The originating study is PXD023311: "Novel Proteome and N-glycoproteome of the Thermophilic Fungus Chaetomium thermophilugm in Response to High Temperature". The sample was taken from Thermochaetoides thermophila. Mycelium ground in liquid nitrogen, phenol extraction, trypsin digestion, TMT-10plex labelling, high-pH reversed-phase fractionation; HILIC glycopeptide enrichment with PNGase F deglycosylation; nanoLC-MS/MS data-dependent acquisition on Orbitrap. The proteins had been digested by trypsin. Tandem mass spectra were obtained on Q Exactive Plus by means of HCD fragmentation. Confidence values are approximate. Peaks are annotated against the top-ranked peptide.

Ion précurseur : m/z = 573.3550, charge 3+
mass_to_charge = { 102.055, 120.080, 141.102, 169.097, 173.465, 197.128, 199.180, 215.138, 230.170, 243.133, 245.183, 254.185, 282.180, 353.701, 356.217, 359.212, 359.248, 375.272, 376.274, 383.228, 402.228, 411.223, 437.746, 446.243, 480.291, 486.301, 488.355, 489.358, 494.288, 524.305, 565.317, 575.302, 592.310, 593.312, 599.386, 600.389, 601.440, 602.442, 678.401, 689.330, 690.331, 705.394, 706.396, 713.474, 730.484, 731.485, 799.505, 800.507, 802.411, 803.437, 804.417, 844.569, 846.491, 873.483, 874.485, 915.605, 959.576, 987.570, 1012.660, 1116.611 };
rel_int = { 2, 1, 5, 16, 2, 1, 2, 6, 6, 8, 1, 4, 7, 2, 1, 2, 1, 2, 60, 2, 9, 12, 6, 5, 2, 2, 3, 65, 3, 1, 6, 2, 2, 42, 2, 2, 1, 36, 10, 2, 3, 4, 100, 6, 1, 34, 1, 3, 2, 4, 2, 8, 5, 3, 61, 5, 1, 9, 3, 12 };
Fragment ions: 102.055 [imm E], 120.080 [imm F], 141.102 [internal-PA-CO], 169.097 [internal-PA], 215.138 [internal-IE-CO], 230.170 [whole tag], 243.133 [internal-IE], 245.183 [y2^2], 282.180 [internal-IPA], 356.217 [internal-IEL], 359.212 [b1], 359.248 [y1-NH3], 376.274 [y1], 411.223 [internal-PAIE], 446.243 [b2], 489.358 [y2], 524.305 [internal-PAIEL], 565.317 [a3], 575.302 [b3-H2O], 593.312 [b3], 602.442 [y3], 678.401 [a4], 706.396 [b4], 713.474 [y4-H2O], 731.485 [y4], 844.569 [y5], 846.491 [a6], 874.485 [b6], 915.605 [y6], 959.576 [a7], 987.570 [b7], 1012.660 [y7], 1116.611 [b8]
Candidates, best first:
1) [TMT6plex]-ESFIPAIELLK[TMT6plex] (prob. 0.99)
Modified residues: a TMT 6/10/11-plex tag on the N-terminus and a TMT 6/10/11-plex tag on K11
Precursor error: +0.0 ppm
Explained intensity: 88%
Bond coverage: 10 of 10
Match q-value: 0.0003
Protein match: Uncharacterized protein (CTHT_0036110, G0S7A0)
Location: 293-303
Organism: Chaetomium thermophilum
Stretches of unproven order: none
Looks chimeric with: [TMT6plex]-DESAGLISLLTLPR (3+, m/z 572.00): 486.301 [y4], 599.386 [y5], 689.330 [b5], 799.505 [y7], 802.411 [b6]